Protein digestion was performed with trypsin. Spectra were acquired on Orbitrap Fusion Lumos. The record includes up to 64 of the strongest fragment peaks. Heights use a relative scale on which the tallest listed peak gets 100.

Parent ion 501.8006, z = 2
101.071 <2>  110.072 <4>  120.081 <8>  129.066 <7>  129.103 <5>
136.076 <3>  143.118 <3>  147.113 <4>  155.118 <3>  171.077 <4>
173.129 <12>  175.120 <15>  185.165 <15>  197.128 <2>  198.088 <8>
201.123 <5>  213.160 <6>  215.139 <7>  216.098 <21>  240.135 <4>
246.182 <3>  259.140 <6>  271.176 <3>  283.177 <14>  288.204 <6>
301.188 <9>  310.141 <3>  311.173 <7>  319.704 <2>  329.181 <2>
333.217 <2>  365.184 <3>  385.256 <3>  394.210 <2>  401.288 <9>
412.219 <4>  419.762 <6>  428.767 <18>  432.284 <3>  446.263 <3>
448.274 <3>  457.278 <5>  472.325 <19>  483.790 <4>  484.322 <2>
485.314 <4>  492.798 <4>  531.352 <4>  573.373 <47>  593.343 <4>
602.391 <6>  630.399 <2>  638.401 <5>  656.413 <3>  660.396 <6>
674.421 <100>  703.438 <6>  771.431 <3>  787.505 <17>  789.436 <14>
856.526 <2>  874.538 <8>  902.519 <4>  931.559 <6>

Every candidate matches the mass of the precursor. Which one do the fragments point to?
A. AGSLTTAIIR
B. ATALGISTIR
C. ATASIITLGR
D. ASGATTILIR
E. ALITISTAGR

A.

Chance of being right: 99%
Annotation:
175.120  y1 +R
288.204  y2 +I
401.288  y3 +I
472.325  y4 +A
573.373  y5 +T
674.421  y6 +T
787.505  y7 +L
874.538  y8 +S
931.559  y9 +G
129.066  b2 +AG
216.098  b3 +S
329.181  b4 +L
271.176  y2-NH3
656.413  y6-H2O
856.526  y8-H2O
428.767  y8-H2O++
457.278  y9-H2O++
198.088  b3-H2O
311.173  b4-H2O
412.219  b5-H2O
101.071  a2
301.188  a4
492.798  p-H2O++
173.129  internal-SL-CO
197.128  internal-LT-H2O
201.123  internal-SL
215.139  internal-LT